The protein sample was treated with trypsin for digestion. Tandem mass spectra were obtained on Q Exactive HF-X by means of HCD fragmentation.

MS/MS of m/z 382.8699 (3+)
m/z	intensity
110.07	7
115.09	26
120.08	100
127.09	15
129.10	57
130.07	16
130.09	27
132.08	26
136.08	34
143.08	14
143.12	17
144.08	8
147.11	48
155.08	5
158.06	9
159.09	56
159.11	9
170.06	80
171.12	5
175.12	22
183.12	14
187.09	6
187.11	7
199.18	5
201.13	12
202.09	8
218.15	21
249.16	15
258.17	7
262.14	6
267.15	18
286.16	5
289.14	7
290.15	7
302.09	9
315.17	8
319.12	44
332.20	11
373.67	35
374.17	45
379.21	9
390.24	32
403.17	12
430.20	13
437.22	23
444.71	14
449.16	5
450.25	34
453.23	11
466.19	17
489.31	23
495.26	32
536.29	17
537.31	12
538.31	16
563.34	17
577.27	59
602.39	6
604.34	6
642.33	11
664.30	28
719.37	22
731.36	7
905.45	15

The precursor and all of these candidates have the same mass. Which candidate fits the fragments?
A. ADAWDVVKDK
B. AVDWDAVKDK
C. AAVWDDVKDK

C. The number of matched b and y ions is 4 for A, 5 for B and 9 for C.

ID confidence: 99%
Interpreted peaks:
115.09 → a(2)
129.10 → y(1)-18
130.09 → y(1)-17
143.08 → b(2)
147.11 → y(1)
159.09 → imm. W
187.11 → y(3)-17^2+
262.14 → y(2)
390.24 → y(3)
444.71 → y(7)-17^2+
453.23 → y(7)^2+
489.31 → y(4)
604.34 → y(5)
719.37 → y(6)
905.45 → y(7)